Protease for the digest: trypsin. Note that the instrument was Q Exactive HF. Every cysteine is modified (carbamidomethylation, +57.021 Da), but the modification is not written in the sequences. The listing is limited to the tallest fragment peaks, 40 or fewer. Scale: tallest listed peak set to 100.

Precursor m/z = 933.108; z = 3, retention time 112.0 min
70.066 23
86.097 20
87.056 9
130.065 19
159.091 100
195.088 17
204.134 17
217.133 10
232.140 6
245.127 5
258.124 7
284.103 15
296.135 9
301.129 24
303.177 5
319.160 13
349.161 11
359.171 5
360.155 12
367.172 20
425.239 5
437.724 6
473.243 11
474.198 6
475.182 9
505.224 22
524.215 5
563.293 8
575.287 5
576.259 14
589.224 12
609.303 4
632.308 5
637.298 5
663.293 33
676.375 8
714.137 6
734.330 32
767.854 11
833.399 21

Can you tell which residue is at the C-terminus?
The residue is lysine (K).

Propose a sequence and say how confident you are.
GHTAPVLDTAWNPFDDNIVASAGEDGK
P(correct): 99%

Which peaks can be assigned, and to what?
P immonium	70.07
L/I immonium	86.10
N immonium	87.06
W immonium	159.09
b2	195.09
y2	204.13
PF-CO internal	217.13
PF internal	245.13
AW internal	258.12
b3	296.14
WN internal	301.13
y3	319.16
b4-H2O	349.16
TAW internal	359.17
PFD internal	360.16
b4	367.17
PVLD internal	425.24
b9-H2O²⁺	437.72
b10-H2O²⁺	473.24
DTAW internal	474.20
PFDD internal	475.18
y5	505.22
b6	563.29
b11²⁺	575.29
y6	576.26
PFDDN internal	589.22
b12²⁺	632.31
y7	663.29
b7	676.38
y8	734.33
y15²⁺	767.85
y9	833.40

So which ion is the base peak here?
m/z 159.091, ion W immonium, the immonium ion of tryptophan.

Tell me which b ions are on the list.
b2, b3, b4, b6, b7, b11 and b12.

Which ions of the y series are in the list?
y2, y3, y5, y6, y7, y8, y9 and y15.

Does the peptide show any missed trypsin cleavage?
No, none.